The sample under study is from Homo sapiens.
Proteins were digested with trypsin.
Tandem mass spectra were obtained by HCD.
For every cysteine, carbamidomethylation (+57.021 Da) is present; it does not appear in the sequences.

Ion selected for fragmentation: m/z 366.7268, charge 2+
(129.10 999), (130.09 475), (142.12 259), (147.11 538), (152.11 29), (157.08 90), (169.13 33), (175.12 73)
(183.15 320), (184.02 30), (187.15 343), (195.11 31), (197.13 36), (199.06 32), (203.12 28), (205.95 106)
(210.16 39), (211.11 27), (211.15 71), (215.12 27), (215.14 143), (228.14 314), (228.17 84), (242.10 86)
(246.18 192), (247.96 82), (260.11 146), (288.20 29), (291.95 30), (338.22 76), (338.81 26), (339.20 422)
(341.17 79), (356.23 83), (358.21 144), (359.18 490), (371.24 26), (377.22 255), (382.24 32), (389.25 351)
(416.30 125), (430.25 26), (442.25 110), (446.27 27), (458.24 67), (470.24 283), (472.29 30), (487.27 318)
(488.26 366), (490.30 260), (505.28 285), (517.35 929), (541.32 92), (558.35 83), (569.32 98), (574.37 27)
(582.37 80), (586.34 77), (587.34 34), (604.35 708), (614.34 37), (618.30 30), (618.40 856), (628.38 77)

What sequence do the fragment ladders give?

The uncharged mass of the precursor at m/z 366.7268 (2+) is 731.439 Da.

y series, C-terminal residue first, counted from water plus a proton (19.018):
y1 147.11: +128.09 = K
y2 246.18: +99.07 = V
y3 377.22: +131.04 = M
y4 505.28: +128.06 = Q
y5 604.35: +99.07 = V
From the end of the y ladder to the whole peptide (MH+): 128.10 = K

b ladder as read from the N-terminus, with a proton (1.007) as the base:
b2 228.17: +227.16 = a gap consistent with K + V
b3 356.23: +128.06 = Q
b4 487.27: +131.04 = M
b5 586.34: +99.07 = V
From the final b ion to the whole peptide (MH+ minus water): 128.10 = K

The assignment is KVQMVK, and calculation gives its mass as 731.436 Da.

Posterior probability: 99%
Ion assignments:
129.10,y(1)-H2O
604.35,y(5)
147.11,y(1)
359.18,internal-VQM
130.09,y(1)-NH3
339.20,b(3)-NH3
488.26,y(4)-NH3
487.27,b(4)
505.28,y(4)
470.24,b(4)-NH3
377.22,y(3)
246.18,y(2)
358.21,prec-NH3^2
569.32,b(5)-NH3
228.17,b(2)
356.23,b(3)
558.35,a(5)
586.34,b(5)
338.22,b(3)-H2O
211.15,b(2)-NH3
458.24,internal-VQMV
210.16,b(2)-H2O